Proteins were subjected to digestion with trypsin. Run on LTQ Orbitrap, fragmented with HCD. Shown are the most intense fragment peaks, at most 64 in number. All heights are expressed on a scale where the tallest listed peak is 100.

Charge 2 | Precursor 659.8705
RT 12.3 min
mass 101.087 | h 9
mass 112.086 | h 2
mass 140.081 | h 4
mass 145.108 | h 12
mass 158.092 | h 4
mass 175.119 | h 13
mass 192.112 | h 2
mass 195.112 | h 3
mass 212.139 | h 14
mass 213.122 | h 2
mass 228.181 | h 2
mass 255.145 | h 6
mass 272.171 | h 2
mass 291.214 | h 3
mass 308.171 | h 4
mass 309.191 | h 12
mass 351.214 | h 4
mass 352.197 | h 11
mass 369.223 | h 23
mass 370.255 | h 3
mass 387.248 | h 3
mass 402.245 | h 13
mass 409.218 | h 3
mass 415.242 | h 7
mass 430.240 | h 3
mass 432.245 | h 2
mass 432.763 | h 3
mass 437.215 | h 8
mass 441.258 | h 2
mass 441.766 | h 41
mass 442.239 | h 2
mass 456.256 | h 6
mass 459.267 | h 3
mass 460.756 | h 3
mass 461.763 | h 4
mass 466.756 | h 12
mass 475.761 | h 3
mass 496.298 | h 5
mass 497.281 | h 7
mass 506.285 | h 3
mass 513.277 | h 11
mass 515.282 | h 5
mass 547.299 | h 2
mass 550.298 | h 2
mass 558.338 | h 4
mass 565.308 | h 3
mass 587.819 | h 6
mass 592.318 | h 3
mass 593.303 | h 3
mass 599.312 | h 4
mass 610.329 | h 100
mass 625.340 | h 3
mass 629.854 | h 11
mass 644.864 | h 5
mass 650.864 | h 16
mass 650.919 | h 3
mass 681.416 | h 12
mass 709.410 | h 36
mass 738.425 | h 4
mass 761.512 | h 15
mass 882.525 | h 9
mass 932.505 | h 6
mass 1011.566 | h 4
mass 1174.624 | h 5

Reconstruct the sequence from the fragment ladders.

The precursor ion at m/z 659.8705 carries charge 2+, so its neutral mass is 1317.726 Da.

For the y series, read from the C-terminus and start from water plus a proton (19.018):
y1 175.119: +156.101 = R
y2 272.171: +97.052 = P
y3 369.223: +97.052 = P
y4 456.256: +87.033 = S
y5 513.277: +57.021 = G
y6 610.329: +97.052 = P
y7 882.525: +272.196 = K(+144.10)
y8 1011.566: +129.041 = E
Whole peptide (MH+) minus the last y ion: 307.17 = Y with the terminal +144.10

Stepping through the b ions from the N-terminus, beginning from a proton (1.007):
b1 308.171: +307.164 = Y with the terminal +144.10
b2 437.215: +129.044 = E
b3 709.410: +272.195 = K(+144.10)

Matched peptide: [iTRAQ4plex]-YEK[iTRAQ4plex]PGSPPR. Calculated mass: 1317.728 Da.

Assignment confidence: secure
Fragment assignments:
112.086	immonium R-NH3
145.108	whole tag
158.092	y1-NH3
175.119	y1
195.112	int PP
255.145	y2-NH3
272.171	y2
308.171	b1
351.214	y3-H2O
352.197	y3-NH3
369.223	y3
370.255	int K[iTRAQ4plex]P
402.245	int EK[iTRAQ4plex]
409.218	a2
432.245	b5(2+)
432.763	y7-H2O(2+)
437.215	b2
441.766	y7(2+)
456.256	y4
466.756	b6-H2O(2+)
475.761	b6(2+)
497.281	y8-H2O(2+)
506.285	y8(2+)
513.277	y5
515.282	b7-H2O(2+)
592.318	y6-H2O
593.303	y6-NH3
610.329	y6
650.864	parent-H2O(2+)
681.416	a3
709.410	b3
882.525	y7
932.505	b6-H2O
1011.566	y8